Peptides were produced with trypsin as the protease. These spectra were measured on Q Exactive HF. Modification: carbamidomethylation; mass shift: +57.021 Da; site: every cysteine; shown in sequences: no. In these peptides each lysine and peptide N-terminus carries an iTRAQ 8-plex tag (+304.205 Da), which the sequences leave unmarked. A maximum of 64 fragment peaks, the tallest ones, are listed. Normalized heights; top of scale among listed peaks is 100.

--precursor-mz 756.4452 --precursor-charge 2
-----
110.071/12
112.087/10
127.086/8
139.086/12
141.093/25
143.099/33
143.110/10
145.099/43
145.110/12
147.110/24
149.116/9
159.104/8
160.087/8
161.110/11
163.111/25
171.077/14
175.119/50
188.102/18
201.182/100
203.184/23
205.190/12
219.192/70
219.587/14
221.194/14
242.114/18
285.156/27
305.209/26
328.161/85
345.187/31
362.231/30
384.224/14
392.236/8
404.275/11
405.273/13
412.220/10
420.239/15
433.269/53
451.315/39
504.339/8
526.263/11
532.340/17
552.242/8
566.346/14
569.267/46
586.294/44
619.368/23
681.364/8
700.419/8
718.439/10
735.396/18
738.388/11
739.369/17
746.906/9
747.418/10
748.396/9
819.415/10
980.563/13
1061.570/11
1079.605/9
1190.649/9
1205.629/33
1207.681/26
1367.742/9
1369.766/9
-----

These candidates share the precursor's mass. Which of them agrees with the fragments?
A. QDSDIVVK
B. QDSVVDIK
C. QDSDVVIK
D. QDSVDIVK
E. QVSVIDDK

QVSVIDDK, choice E. b and y ions matched to peaks: 4 for A, 4 for B, 4 for C, 4 for D and 10 for E.

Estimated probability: 99%
Peak labels:
305.209: whole tag
405.273: a1
433.269: b1
451.315: y1
504.339: a2
532.340: b2
566.346: y2
619.368: b3
681.364: y3
700.419: b4-H2O
718.439: b4
980.563: y6
1061.570: b7
1079.605: y7